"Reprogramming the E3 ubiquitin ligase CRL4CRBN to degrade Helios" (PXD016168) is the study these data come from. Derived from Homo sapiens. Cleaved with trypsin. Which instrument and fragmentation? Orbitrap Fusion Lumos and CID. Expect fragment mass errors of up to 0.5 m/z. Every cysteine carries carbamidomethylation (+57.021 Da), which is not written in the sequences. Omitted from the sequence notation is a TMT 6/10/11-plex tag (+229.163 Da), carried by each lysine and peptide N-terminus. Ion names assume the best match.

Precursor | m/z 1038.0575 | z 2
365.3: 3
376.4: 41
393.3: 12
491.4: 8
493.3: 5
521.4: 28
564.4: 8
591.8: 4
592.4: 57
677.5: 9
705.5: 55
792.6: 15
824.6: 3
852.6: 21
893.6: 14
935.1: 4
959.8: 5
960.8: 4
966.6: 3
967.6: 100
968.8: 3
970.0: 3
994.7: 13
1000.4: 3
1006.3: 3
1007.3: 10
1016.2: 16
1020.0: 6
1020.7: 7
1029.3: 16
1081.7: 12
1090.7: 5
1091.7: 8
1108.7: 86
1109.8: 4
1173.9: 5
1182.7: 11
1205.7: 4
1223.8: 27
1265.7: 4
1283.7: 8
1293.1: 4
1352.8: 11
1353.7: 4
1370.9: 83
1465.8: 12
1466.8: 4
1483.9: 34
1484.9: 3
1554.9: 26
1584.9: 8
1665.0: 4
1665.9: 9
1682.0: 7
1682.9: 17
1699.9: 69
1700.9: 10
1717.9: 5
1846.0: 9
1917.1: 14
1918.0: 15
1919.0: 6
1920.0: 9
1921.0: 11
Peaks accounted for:
376.4	y1
491.4	y2
792.6	y5
893.6	y6
994.7	y7
1108.7	y8
1223.8	y9
1370.9	y10
1483.9	y11
1554.9	y12
1682.9	y13
393.3	b1
521.4	b2
852.6	b5
967.6	b6
1081.7	b7
1182.7	b8
1283.7	b9
1584.9	b12
1699.9	b13
1090.7	y8-H2O
1091.7	y8-NH3
1205.7	y9-H2O
1665.0	y13-H2O
1665.9	y13-NH3
1265.7	b9-H2O
1465.8	b11-H2O
1682.0	b13-H2O
365.3	a1
493.3	a2
564.4	a3
677.5	a4
824.6	a5
592.4	y3 or b3
705.5	y4 or b4
1352.8	b10-H2O or y10-H2O
1029.3	precursor-H2O++
968.8	b6 M+1
1109.8	y8 M+1
1484.9	y11 M+1
1700.9	b13 M+1
First choice: YQAIFDNTTSLTDK
Confidence: 99%
Mods: only the fixed ones | Elemental formula: C87[13C]8H149N19[15N]2O30 | Theoretical neutral mass: 2074.0988 Da | Mass error: +0.8 ppm | Intensity explained: 85% | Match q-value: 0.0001 | Protein's organism: Homo sapiens | Neutral mass: 2074.100 Da | Order not fixed by the main ion series: S10-T12